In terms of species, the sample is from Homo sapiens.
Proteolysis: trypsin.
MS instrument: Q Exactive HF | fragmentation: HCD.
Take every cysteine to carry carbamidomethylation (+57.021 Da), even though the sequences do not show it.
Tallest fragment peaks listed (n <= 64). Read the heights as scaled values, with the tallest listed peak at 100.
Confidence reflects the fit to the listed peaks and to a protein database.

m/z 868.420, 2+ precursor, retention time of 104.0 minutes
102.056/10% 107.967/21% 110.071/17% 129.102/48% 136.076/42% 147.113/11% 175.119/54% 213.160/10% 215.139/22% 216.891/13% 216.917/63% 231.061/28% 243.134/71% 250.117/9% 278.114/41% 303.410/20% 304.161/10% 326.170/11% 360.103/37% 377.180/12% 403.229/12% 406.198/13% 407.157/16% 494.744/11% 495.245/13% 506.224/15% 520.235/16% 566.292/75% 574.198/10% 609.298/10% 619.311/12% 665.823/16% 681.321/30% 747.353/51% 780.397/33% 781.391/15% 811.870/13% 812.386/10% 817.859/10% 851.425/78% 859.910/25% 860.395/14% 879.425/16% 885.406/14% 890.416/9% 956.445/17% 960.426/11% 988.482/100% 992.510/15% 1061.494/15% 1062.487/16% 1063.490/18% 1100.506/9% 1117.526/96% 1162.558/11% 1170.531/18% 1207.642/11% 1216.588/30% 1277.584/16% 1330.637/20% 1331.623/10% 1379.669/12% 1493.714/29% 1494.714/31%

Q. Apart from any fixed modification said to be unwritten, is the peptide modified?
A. No, none to report.

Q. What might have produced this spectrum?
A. IEYNVEHAVDYVER
Match confidence: 99%

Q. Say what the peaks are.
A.
m/z 175.119: y1
m/z 304.161: y2
m/z 403.229: y3
m/z 566.292: y4
m/z 681.321: y5
m/z 780.397: y6
m/z 851.425: y7
m/z 988.482: y8
m/z 494.744: y8++
m/z 1117.526: y9
m/z 1216.588: y10
m/z 1330.637: y11
m/z 665.823: y11++
m/z 1493.714: y12
m/z 747.353: y12++
m/z 811.870: y13++
m/z 243.134: b2
m/z 406.198: b3
m/z 520.235: b4
m/z 619.311: b5
m/z 885.406: b7
m/z 956.445: b8
m/z 1170.531: b10
m/z 1100.506: y9-NH3
m/z 215.139: a2
m/z 859.910: p-NH3++
m/z 250.117: internal YN-CO
m/z 278.114: internal YN
m/z 377.180: internal YNV
m/z 407.157: internal EYN
m/z 506.224: internal EYNV
m/z 102.056: imm. E
m/z 110.071: imm. H
m/z 136.076: imm. Y
m/z 495.245: y8++ iso1
m/z 1494.714: y12 iso1

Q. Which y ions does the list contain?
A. y1, y2, y3, y4, y5, y6, y7, y8, y9, y10, y11, y12 and y13.